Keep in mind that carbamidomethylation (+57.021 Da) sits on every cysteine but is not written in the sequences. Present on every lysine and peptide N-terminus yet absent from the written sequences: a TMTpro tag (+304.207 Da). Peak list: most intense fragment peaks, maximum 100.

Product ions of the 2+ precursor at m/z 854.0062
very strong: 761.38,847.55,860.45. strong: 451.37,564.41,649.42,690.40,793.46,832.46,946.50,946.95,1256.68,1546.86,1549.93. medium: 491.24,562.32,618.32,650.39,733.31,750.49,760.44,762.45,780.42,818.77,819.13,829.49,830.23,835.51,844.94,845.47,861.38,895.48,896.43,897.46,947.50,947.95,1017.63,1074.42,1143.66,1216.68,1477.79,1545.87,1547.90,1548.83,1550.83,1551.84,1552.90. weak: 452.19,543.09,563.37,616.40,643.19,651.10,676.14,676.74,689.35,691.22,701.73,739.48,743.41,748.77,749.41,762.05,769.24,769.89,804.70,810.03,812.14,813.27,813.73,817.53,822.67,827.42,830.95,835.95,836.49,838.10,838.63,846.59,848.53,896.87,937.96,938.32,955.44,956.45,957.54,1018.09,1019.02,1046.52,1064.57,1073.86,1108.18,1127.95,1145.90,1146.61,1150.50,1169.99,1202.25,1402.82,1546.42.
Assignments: 451.37 = y_1 +K, 564.41 = y_2 +L, 750.49 = y_3 +W, 847.55 = y_4 +P, 946.50 = y_5 +V, 1017.63 = y_6 +A, 1216.68 = y_8 +AQ, 491.24 = b_2 +GE, 562.32 = b_3 +A, 690.40 = b_4 +Q, 761.38 = b_5 +A, 860.45 = b_6 +V, 957.54 = b_7 +P, 1143.66 = b_8 +W, 1256.68 = b_9 +L, 829.49 = y_4-H2O, 743.41 = b_5-H2O, 832.46 = a_6, 844.94 = p-H2O^2+, 452.19 = y_1 M+1, 563.37 = b_3 M+1, 691.22 = b_4 M+1, 848.53 = y_4 M+1, 861.38 = b_6 M+1
Ranking:
1. GEAQAVPWLK (confident, 99%)
Formula: C67[13C]14H129N15[15N]4O20 | Theoretical neutral mass: 1706.0012 Da | Intensity explained: 54% | Bonds covered: 8 of 9 | Protein match: DNA topoisomerase 1 (topA, A0ABY3WE57) | Residues: 583-592 | Order taken from the database: G1-E2

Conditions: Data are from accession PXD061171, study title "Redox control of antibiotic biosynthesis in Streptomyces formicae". The sample originates from Streptomyces formicae. Experimental condition: material: whole-cell biomass; medium: SFM agar; time: 5 days growth. Protein digestion was performed with trypsin. Run on Orbitrap Eclipse, fragmented with CID. Fragment tolerance: 0.5 m/z.